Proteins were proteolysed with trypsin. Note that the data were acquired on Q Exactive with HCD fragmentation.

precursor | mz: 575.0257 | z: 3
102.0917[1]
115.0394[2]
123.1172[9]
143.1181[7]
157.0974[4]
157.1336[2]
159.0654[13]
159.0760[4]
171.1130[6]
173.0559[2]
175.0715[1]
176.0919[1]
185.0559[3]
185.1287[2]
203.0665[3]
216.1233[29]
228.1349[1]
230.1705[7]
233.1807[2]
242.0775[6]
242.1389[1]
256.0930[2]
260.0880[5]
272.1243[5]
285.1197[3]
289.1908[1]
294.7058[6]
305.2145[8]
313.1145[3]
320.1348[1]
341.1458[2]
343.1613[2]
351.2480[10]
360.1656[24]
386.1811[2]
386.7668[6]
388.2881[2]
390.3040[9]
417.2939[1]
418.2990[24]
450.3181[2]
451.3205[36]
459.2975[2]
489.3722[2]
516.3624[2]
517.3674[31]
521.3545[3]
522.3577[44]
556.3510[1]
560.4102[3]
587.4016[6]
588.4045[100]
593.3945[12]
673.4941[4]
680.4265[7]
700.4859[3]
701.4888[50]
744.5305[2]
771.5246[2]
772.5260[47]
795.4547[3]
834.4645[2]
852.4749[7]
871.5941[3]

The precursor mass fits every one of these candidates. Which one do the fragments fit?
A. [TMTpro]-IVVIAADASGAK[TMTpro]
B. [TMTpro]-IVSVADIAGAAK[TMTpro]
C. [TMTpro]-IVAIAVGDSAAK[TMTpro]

Answer: C

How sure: 99%
Peak annotations: int. VA-CO 143.1181, int. VG 157.0974, int. AI-CO 157.1336, int. SA 159.0760, int. VA 171.1130, int. GD 173.0559, int. DS-CO 175.0715, int. DS-H2O 185.0559, int. AI 185.1287, int. DS 203.0665, int. AVG 228.1349, int. GDS-H2O 242.0775, int. GDS 260.0880, int. VGD 272.1243, whole tag 305.2145, int. AVGD 343.1613, a1 390.3040, b1 418.2990, y1 451.3205, a2 489.3722, b2 517.3674, y2 522.3577, a3 560.4102, b3 588.4045, y3 593.3945, a4 673.4941, y4 680.4265, b4 701.4888, a5 744.5305, b5 772.5260, y5 795.4547, y6-H2O 834.4645, y6 852.4749, b6 871.5941